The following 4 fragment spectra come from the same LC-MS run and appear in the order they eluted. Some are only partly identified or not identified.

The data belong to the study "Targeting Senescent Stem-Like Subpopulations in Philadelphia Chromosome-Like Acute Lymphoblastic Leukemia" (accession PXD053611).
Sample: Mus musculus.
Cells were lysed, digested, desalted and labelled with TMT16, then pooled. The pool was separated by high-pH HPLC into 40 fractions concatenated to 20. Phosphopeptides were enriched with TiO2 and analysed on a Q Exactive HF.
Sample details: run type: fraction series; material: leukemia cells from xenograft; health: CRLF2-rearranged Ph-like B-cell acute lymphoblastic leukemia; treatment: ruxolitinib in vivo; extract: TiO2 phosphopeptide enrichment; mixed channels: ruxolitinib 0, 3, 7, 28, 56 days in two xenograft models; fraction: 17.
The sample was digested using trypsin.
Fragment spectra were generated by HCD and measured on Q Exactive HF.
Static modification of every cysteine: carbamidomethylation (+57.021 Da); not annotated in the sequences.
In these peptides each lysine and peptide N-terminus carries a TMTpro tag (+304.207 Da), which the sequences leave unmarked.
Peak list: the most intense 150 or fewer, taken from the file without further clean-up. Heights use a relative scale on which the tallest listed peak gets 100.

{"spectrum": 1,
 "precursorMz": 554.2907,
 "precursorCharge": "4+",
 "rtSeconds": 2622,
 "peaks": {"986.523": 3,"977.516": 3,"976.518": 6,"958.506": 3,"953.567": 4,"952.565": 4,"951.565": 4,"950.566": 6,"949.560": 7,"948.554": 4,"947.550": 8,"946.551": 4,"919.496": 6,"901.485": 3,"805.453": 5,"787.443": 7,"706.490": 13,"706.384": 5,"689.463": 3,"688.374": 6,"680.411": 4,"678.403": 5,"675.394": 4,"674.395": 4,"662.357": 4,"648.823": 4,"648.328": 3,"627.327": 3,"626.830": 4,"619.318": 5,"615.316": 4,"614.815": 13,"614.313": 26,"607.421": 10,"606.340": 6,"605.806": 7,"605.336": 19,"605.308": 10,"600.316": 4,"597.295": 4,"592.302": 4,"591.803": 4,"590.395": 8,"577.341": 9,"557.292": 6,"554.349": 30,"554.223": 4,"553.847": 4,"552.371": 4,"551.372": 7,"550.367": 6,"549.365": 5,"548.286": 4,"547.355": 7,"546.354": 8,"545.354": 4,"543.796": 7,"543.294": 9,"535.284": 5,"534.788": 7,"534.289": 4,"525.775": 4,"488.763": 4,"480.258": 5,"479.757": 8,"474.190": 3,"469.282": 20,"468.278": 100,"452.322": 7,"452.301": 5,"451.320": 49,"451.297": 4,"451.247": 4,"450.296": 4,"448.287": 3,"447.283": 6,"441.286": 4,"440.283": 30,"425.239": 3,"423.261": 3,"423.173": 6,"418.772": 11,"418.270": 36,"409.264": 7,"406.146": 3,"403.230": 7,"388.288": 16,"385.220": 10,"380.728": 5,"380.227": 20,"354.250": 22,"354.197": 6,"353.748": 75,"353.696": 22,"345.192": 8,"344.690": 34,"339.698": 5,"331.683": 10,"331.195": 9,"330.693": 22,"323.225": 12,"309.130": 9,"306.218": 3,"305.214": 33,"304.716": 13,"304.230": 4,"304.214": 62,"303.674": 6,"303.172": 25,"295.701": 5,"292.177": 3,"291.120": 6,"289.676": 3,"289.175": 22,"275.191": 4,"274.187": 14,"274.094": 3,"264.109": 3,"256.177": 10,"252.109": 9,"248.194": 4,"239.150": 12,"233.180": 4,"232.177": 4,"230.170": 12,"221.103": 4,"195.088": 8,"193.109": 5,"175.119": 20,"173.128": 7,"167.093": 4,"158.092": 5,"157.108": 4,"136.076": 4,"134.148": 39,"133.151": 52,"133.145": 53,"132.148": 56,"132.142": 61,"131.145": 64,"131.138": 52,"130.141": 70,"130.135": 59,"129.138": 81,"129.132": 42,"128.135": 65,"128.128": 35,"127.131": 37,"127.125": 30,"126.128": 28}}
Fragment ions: no assignments
Rank 1: not identified
Observed mass: 2213.134 Da

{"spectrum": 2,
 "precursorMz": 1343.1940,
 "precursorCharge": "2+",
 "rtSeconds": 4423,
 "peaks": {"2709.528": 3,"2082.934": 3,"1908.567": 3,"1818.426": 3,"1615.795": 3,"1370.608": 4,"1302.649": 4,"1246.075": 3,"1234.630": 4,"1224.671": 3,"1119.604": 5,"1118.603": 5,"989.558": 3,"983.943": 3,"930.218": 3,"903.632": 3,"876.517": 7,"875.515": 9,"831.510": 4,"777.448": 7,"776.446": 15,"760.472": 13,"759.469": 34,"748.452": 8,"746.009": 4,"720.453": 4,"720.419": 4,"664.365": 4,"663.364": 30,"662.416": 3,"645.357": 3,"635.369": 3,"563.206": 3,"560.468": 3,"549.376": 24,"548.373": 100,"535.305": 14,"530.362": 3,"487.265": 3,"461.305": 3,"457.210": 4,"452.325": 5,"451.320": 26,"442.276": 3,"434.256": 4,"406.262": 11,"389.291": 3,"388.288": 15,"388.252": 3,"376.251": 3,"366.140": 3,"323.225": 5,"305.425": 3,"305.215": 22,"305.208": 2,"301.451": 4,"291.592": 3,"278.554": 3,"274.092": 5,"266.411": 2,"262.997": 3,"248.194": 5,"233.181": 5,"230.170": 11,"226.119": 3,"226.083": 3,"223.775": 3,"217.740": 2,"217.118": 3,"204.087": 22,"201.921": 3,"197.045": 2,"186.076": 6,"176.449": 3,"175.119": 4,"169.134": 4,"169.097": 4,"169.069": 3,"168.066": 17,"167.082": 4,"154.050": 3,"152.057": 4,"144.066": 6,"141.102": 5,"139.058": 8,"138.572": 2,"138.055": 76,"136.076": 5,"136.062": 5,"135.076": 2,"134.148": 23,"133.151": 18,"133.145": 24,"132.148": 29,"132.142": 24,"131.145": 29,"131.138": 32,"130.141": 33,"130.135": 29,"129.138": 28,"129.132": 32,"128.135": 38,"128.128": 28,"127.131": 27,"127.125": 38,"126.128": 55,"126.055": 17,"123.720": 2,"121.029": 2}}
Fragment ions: 126.128 = reporter ion, 127.125 = reporter ion, 127.131 = reporter ion, 128.128 = reporter ion, 128.135 = reporter ion, 129.132 = reporter ion, 129.138 = reporter ion, 130.135 = reporter ion, 130.141 = reporter ion, 131.138 = reporter ion, 131.145 = reporter ion, 132.142 = reporter ion, 132.148 = reporter ion, 133.145 = reporter ion, 133.151 = reporter ion, 134.148 = reporter ion, 141.102 = int. AP-CO, 169.097 = int. AP, 305.215 = whole tag, 406.262 = b1+, 451.320 = y1+, 452.325 = y1+ isotope, 530.362 = y2-H2O+, 535.305 = b2+, 548.373 = y2+, 549.376 = y2+ isotope, 635.369 = a3+, 645.357 = b3-H2O+, 662.416 = y3+, 663.364 = b3+, 664.365 = b3+ isotope, 748.452 = a4+, 759.469 = y4+, 760.472 = y4+ isotope, 776.446 = b4+, 777.448 = b4+ isotope, 875.515 = b5+, 876.517 = b5+ isotope, 989.558 = b6+, 1118.603 = b7+, 1119.604 = b7+ isotope, 1302.649 = b9-H3PO4+
Rank 1: TEQIVNEDS(+79.97)QAAALAPNPK selected as M+1
Match confidence: almost certain
Calculated monoisotopic mass: 2683.3715 Da; Intensity explained: 70%; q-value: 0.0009; Species: Mus musculus; Observed mass: 2684.373 Da (M+1 peak)

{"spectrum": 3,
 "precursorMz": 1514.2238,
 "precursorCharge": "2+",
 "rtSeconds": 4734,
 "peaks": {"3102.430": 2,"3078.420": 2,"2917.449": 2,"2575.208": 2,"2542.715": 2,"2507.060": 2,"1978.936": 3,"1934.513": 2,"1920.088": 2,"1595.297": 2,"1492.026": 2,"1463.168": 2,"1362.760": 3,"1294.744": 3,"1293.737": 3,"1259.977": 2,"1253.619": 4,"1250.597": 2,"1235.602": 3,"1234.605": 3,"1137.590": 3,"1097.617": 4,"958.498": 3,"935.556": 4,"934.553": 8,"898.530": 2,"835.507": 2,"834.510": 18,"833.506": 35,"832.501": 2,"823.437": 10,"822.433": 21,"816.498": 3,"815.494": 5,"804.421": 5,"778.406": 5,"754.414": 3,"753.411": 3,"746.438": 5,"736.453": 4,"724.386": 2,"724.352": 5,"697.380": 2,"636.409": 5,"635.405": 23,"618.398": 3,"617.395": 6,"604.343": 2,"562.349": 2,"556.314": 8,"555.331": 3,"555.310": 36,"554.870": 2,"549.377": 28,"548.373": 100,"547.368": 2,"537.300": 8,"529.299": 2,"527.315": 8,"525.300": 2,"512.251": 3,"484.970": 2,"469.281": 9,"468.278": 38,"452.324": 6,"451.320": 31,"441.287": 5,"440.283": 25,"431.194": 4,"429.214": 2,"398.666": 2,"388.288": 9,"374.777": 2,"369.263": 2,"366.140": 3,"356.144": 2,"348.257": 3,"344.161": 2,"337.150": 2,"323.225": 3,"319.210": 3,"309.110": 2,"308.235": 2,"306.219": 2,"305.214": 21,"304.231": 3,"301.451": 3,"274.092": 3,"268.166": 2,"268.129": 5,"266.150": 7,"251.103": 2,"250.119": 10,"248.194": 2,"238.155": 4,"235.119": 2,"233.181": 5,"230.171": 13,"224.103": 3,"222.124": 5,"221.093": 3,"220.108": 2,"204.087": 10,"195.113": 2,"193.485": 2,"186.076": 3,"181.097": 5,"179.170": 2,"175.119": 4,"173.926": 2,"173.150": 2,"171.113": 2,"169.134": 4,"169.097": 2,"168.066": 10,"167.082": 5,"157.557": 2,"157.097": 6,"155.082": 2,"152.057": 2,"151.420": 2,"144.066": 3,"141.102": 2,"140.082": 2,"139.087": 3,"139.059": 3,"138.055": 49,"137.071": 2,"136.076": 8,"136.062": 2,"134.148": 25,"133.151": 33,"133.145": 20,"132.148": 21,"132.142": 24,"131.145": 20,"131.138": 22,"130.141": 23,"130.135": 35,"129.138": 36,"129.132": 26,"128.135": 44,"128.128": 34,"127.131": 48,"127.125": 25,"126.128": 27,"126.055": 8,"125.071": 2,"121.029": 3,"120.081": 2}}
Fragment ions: 126.128 = reporter ion, 127.125 = reporter ion, 127.131 = reporter ion, 128.128 = reporter ion, 128.135 = reporter ion, 129.132 = reporter ion, 129.138 = reporter ion, 130.135 = reporter ion, 130.141 = reporter ion, 131.138 = reporter ion, 131.145 = reporter ion, 132.142 = reporter ion, 132.148 = reporter ion, 133.145 = reporter ion, 133.151 = reporter ion, 134.148 = reporter ion, 136.076 = imm. Y, 251.103 = int. YS, 305.214 = whole tag, 306.219 = whole tag isotope, 440.283 = a1+, 441.287 = a1+ isotope, 451.320 = y1+, 452.324 = y1+ isotope, 468.278 = b1+, 469.281 = b1+ isotope, 527.315 = a2+, 537.300 = b2-H2O+, 548.373 = y2+, 549.377 = y2+ isotope, 555.310 = b2+, 556.314 = b2+ isotope, 617.395 = y3-H2O+, 618.398 = y3-H2O+ isotope, 635.405 = y3+, 636.409 = y3+ isotope, 736.453 = y4+, 753.411 = b4+, 754.414 = b4+ isotope, 815.494 = y5-H2O+, 816.498 = y5-H2O+ isotope, 822.433 = b5-H3PO4+, 823.437 = b5-H3PO4+ isotope, 833.506 = y5+, 834.510 = y5+ isotope, 835.507 = y5+ 2nd isotope, 934.553 = y6+, 935.556 = y6+ isotope, 1097.617 = y7+, 1293.737 = y9+, 1294.744 = y9+ isotope, 1362.760 = y10-H3PO4+
Rank 1: YSPTS(+79.97)PTYSPTS(+79.97)PVYTPTSPK selected as M+1
Match confidence: about even
Other possibilities: YSPTS(+79.97)PTYS(+79.97)PTSPVYTPTSPK selected as M+1, less likely; YSPTSPTYS(+79.97)PTS(+79.97)PVYTPTSPK selected as M+1, less likely; YSPTS(+79.97)PTYSPT(+79.97)SPVYTPTSPK selected as M+1, less likely
Species: Mus musculus; Observed mass: 3026.433 Da (M+1 peak)

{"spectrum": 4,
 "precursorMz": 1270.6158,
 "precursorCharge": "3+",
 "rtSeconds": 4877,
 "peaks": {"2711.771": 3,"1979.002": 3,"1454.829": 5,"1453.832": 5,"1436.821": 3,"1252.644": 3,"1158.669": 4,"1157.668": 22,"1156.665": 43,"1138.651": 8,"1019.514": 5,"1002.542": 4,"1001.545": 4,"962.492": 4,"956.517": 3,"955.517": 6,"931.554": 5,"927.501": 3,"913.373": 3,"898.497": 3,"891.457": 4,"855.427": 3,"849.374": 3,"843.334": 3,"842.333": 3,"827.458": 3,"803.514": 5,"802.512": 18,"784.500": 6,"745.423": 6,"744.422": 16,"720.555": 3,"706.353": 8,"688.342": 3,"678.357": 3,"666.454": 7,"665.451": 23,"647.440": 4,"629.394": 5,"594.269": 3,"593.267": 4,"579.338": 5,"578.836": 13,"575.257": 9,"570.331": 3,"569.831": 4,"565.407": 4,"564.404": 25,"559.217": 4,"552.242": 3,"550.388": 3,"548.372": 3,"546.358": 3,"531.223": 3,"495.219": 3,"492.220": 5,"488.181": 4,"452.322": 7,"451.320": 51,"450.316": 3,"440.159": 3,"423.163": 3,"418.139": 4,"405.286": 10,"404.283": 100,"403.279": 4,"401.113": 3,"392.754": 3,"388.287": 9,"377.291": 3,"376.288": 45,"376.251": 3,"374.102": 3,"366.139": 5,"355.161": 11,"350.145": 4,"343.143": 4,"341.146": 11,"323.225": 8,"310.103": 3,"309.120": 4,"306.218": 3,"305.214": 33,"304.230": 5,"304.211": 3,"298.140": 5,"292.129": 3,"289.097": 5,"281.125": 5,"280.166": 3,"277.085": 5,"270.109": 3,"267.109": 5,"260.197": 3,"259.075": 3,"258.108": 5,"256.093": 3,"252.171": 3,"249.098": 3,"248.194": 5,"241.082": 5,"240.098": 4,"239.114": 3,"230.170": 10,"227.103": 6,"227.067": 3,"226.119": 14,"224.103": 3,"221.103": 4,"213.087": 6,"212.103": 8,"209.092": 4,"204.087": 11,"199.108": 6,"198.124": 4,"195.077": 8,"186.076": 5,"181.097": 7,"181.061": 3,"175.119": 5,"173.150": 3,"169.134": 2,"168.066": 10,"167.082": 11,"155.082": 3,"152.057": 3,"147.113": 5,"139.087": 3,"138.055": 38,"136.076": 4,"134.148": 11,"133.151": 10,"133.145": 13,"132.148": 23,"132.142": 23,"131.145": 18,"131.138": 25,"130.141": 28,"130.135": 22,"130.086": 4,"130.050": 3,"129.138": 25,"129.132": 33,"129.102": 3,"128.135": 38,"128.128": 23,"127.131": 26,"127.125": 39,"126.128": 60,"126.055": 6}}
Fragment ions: 126.128 = reporter ion, 127.125 = reporter ion, 127.131 = reporter ion, 128.128 = reporter ion, 128.135 = reporter ion, 129.132 = reporter ion, 129.138 = reporter ion, 130.135 = reporter ion, 130.141 = reporter ion, 131.138 = reporter ion, 131.145 = reporter ion, 132.142 = reporter ion, 132.148 = reporter ion, 133.145 = reporter ion, 133.151 = reporter ion, 134.148 = reporter ion, 155.082 = int. GP, 181.097 = int. PT-H2O, 198.124 = int. PQ-CO, 199.108 = int. PT, 209.092 = int. PE-H2O, 212.103 = int. PN, 221.103 = int. HT-H2O, 226.119 = int. PQ, 227.103 = int. PE, 239.114 = int. HT, 240.098 = int. QE-H2O, 249.098 = int. EH-H2O, 258.108 = int. QE, 267.109 = int. EH, 289.097 = int. CQ, 298.140 = int. PEA, 305.214 = whole tag, 306.218 = whole tag isotope, 341.146 = int. PQD, 343.143 = int. PNM, 355.161 = int. QEP, 376.288 = a1+, 377.291 = a1+ isotope, 392.754 = y4-H2O++, 404.283 = b1+, 405.286 = b1+ isotope, 418.139 = int. CQE, 451.320 = y1+, 452.322 = y1+ isotope, 488.181 = int. PQDM(+15.99), 492.220 = int. PQEH, 559.217 = int. PQDM(+15.99)A, 564.404 = y2+, 565.407 = y2+ isotope, 569.831 = y7-H2O++, 570.331 = y7-H2O++ isotope, 578.836 = y7++, 579.338 = y7++ isotope, 593.267 = int. PQEHT, 594.269 = int. PQEHT isotope, 629.394 = b3+, 647.440 = y3-H2O+, 665.451 = y3+, 666.454 = y3+ isotope, 706.353 = int. PQEHTL, 744.422 = b4+, 745.423 = b4+ isotope, 784.500 = y4-H2O+, 802.512 = y4+, 803.514 = y4+ isotope, 827.458 = b5-CH4SO+, 891.457 = b5+, 898.497 = b6-CH4SO+, 931.554 = y5+, 955.517 = b7-CH4SO+, 956.517 = b7-CH4SO+ isotope, 962.492 = b6+, 1019.514 = b7+, 1138.651 = y7-H2O+, 1156.665 = y7+, 1157.668 = y7+ isotope, 1158.669 = y7+ 2nd isotope, 1252.644 = b10-CH4SO+, 1453.832 = y10+, 1454.829 = y10+ isotope
Rank 1: VPQDM(+15.99)AGPEALS(+79.97)PNMCQEPTVPQEHTLK selected as M+1
Match confidence: highly likely
Calculated monoisotopic mass: 3807.8168 Da; Intensity explained: 77%; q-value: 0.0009; Species: Mus musculus; Observed mass: 3808.826 Da (M+1 peak)